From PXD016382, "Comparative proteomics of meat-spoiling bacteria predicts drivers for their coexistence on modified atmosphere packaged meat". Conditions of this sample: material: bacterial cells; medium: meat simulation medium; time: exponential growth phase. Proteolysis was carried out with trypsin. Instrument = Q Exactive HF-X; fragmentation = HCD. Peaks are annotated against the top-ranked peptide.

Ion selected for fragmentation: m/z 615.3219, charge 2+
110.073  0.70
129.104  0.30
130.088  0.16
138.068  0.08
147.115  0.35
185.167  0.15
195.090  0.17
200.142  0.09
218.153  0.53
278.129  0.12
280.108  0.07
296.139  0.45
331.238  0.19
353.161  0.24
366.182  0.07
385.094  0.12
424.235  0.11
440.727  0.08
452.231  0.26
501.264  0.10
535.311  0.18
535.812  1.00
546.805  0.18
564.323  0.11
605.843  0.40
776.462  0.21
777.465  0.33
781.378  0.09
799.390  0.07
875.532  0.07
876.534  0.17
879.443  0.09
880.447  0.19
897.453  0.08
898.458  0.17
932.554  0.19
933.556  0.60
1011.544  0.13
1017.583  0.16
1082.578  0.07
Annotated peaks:
147.115 y1 +K
501.264 y8^2+
366.182 b3 +EVH
130.088 y1-NH3
1082.578 y9-H2O
110.073 imm. H
Leading candidate: EVHLTPNEYK [good]
Error: +16.6 ppm | Matched intensity: 16% | Bond coverage: 3 of 9 | Observed mass: 1228.629 Da | Residues whose order the peaks leave open: E1-V2, L4-Y9